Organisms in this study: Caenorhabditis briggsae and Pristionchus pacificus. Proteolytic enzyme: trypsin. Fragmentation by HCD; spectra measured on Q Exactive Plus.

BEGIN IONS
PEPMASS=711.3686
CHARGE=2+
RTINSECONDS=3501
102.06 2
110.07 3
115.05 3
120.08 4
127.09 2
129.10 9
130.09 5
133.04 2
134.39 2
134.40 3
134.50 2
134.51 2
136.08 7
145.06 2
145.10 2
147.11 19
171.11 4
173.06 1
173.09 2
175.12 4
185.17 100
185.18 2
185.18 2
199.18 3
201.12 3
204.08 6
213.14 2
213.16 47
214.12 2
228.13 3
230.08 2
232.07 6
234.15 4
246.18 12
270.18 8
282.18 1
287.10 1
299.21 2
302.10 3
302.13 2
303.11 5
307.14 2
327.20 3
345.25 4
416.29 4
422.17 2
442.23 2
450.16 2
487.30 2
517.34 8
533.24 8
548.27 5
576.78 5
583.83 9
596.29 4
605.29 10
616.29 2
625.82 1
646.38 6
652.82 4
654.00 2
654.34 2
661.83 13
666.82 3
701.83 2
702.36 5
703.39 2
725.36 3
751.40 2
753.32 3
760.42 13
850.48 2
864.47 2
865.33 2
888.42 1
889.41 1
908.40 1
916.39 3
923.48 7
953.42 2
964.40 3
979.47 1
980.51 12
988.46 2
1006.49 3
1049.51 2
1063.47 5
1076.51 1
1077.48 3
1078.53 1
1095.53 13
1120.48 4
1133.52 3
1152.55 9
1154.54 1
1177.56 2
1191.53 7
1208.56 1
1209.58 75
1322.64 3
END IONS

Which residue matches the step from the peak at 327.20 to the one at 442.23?
Measured gap 115.03 versus residue mass 115.03: a match to asparagine (N) with deamidation.

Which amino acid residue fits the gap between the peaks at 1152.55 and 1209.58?
The difference is 57.03, which corresponds to glycine (G), residue mass 57.02.

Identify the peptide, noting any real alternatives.
VLGGN[Deamidated]GYNETAVVK, 99%

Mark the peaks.
immonium E = 102.06; GG internal = 115.05; y1-H2O = 129.10; y1-NH3 = 130.09; immonium Y = 136.08; GN[Deamidated]-CO internal = 145.06; TA-CO internal = 145.10; y1 = 147.11; LG internal = 171.11; GN[Deamidated] internal = 173.06; TA internal = 173.09; a2 = 185.17; b2 = 213.16; LGG internal = 228.13; GGN[Deamidated] internal = 230.08; y2 = 246.18; b3 = 270.18; GGN[Deamidated]G internal = 287.10; a4 = 299.21; b4 = 327.20; y3 = 345.25; y4 = 416.29; b5 = 442.23; N[Deamidated]GYN internal = 450.16; y5 = 517.34; y10++ = 548.27; y11++ = 576.78; y12-H2O++ = 596.29; y12++ = 605.29; y6 = 646.38; y13-H2O++ = 652.82; y13++ = 661.83; p-H2O++ = 702.36; y7 = 760.42; y8 = 923.48; y9 = 980.51; b11 = 1077.48; y10 = 1095.53; y11 = 1152.55; y12 = 1209.58

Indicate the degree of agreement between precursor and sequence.
From the calculated m/z, 711.3672, an error of +2.0 ppm follows.

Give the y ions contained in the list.
y1, y2, y3, y4, y5, y6, y7, y8, y9, y10, y11, y12 and y13.

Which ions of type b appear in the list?
b2, b3, b4, b5 and b11.

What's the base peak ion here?
The signal at m/z 185.17 is annotated a2: the first 2 residues (VL), charge 1+, minus CO.